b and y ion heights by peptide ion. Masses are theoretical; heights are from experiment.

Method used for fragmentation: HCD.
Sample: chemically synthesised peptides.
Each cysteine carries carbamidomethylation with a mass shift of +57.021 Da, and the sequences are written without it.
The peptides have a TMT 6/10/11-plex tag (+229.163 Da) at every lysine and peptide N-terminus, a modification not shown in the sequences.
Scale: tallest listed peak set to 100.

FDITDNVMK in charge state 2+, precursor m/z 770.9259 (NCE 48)
376.276 -> I=23 <y1>
377.239 -> I=20 <b1>
492.266 -> I=100 <b2>
507.316 -> I=16 <y2>
605.350 -> I=11 <b3>
606.385 -> I=4 <y3>
706.397 -> I=5 <b4>
720.428 -> I=7 <y4>
821.424 -> I=25 <b5>
835.455 -> I=2 <y5>
935.467 -> I=11 <b6>

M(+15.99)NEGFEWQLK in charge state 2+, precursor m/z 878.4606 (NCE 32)
376.276 -> I=100 <y1>
377.206 -> I=18 <b1>
489.360 -> I=63 <y2>
491.249 -> I=7 <b2>
617.418 -> I=40 <y3>
620.291 -> I=16 <b3>
677.313 -> I=6 <b4>
803.498 -> I=69 <y4>
932.540 -> I=24 <y5>
953.424 -> I=21 <b6>
1079.609 -> I=11 <y6>
1136.630 -> I=43 <y7>
1139.503 -> I=7 <b7>
1265.673 -> I=13 <y8>
1267.562 -> I=12 <b8>
1379.716 -> I=25 <y9>

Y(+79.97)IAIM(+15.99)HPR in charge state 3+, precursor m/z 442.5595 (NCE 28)
175.119 -> I=9 <y1>
205.119 -> I=16 <y3^2>
272.172 -> I=59 <y2>
278.637 -> I=25 <y4^2>
335.179 -> I=22 <y5^2>
370.697 -> I=2 <y6^2>
409.231 -> I=53 <y3>
473.200 -> I=8 <b1>
527.753 -> I=8 <b6^2>
556.266 -> I=41 <y4>
586.284 -> I=31 <b2>
657.321 -> I=100 <b3>
669.350 -> I=6 <y5>
740.387 -> I=2 <y6>
770.405 -> I=32 <b4>
917.440 -> I=11 <b5>

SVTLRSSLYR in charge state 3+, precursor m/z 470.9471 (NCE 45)
175.119 -> I=100 <y1>
317.202 -> I=42 <b1>
338.182 -> I=13 <y2>
393.755 -> I=6 <b5^2>
416.271 -> I=48 <b2>
437.271 -> I=4 <b6^2>
447.761 -> I=2 <y7^2>
480.787 -> I=13 <b7^2>
498.285 -> I=5 <y8^2>
517.318 -> I=40 <b3>
537.329 -> I=2 <b8^2>
538.298 -> I=18 <y4>
625.330 -> I=34 <y5>
630.402 -> I=10 <b4>

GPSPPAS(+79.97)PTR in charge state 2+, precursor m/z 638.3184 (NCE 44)
175.119 -> I=89 <y1>
287.192 -> I=46 <b1>
373.219 -> I=56 <y3>
471.276 -> I=100 <b3>
568.329 -> I=10 <b4>
665.382 -> I=6 <b5>
736.419 -> I=8 <b6>

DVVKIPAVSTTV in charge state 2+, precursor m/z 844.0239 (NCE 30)
219.134 -> I=16 <y2>
320.182 -> I=3 <y3>
345.197 -> I=25 <b1>
407.214 -> I=3 <y4>
444.266 -> I=16 <b2>
506.282 -> I=2 <y5>
543.334 -> I=15 <b3>
555.868 -> I=9 <b6^2>
591.387 -> I=75 <b7^2>
640.921 -> I=100 <b8^2>
674.372 -> I=27 <y7>
684.437 -> I=55 <b9^2>
734.961 -> I=47 <b10^2>
785.484 -> I=37 <b11^2>
787.456 -> I=5 <y8>
900.592 -> I=19 <b4>
1013.676 -> I=27 <b5>
1144.714 -> I=4 <y9>
1181.766 -> I=4 <b7>
1243.782 -> I=3 <y10>
1280.834 -> I=4 <b8>
1342.851 -> I=3 <y11>
1367.866 -> I=2 <b9>

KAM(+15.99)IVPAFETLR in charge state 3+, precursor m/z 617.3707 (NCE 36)
175.119 -> I=29 <y1>
288.203 -> I=2 <y2>
294.218 -> I=8 <b1^2>
329.736 -> I=11 <b2^2>
389.251 -> I=12 <y3>
403.254 -> I=24 <b3^2>
417.229 -> I=13 <y7^2>
459.796 -> I=24 <b4^2>
509.330 -> I=31 <b5^2>
518.293 -> I=4 <y4>
587.428 -> I=2 <b1>
593.375 -> I=13 <b7^2>
658.465 -> I=2 <b2>
665.362 -> I=11 <y5>
666.909 -> I=7 <b8^2>
731.431 -> I=8 <b9^2>
736.399 -> I=11 <y6>
805.501 -> I=2 <b3>
833.452 -> I=100 <y7>
838.497 -> I=2 <b11^2>
918.585 -> I=3 <b4>
932.520 -> I=16 <y8>
1017.653 -> I=6 <b5>
1045.604 -> I=8 <y9>
1263.677 -> I=1 <y11>

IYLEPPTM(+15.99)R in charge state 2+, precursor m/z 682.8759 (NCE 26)
175.119 -> I=9 <y1>
343.254 -> I=30 <b1>
506.318 -> I=14 <b2>
617.308 -> I=63 <y5>
619.402 -> I=12 <b3>
746.350 -> I=6 <y6>
748.444 -> I=100 <b4>
845.497 -> I=2 <b5>
859.434 -> I=5 <y7>
1022.498 -> I=15 <y8>
1043.597 -> I=3 <b7>
1190.633 -> I=3 <b8>

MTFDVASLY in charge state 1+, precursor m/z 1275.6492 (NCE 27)
361.211 -> I=11 <b1>
462.258 -> I=10 <b2>
609.327 -> I=14 <b3>
724.354 -> I=100 <b4>
823.422 -> I=74 <b5>
894.459 -> I=90 <b6>
981.491 -> I=77 <b7>
1094.575 -> I=72 <b8>